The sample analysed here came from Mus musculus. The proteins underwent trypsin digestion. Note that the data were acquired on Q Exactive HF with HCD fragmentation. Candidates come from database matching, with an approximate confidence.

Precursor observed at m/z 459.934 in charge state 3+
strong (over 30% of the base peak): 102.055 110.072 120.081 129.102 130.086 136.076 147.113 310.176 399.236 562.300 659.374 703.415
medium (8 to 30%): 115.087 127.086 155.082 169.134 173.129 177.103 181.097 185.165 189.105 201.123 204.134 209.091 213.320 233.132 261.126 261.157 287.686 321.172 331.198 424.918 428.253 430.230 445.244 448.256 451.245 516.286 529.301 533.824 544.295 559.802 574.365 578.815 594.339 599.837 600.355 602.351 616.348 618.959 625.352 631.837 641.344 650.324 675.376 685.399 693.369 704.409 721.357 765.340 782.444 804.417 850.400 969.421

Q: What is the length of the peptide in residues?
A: Peptide length = 11 residues.

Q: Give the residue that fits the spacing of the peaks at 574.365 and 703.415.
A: Peak-to-peak difference 129.050; matches glutamate (E), residue mass 129.043.

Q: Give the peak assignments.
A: 147.113 (y1+ +K) | 574.365 (y5+) | 287.686 (y5++) | 703.415 (y6+ +E) | 399.236 (b3+ +RIE) | 562.300 (b4+ +Y) | 675.376 (b5+ +I) | 804.417 (b6+ +E) | 516.286 (b8++ +AR) | 616.348 (b10++ +VT) | 129.102 (y1-H2O+) | 130.086 (y1-NH3+) | 685.399 (y6-H2O+) | 602.351 (y10-H2O++) | 127.086 (b2-NH3++) | 544.295 (b4-H2O+) | 102.055 (Imm-E) | 136.076 (Imm-Y)

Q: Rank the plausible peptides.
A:
#1 RIEYIEARVTK (very high)

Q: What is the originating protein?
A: Protein BRICK1 (Brk1, Q91VR8), residues 60 to 70.

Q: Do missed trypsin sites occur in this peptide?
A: 2 skipped, after R1 and R8.

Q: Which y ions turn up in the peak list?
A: y1, y5 and y6.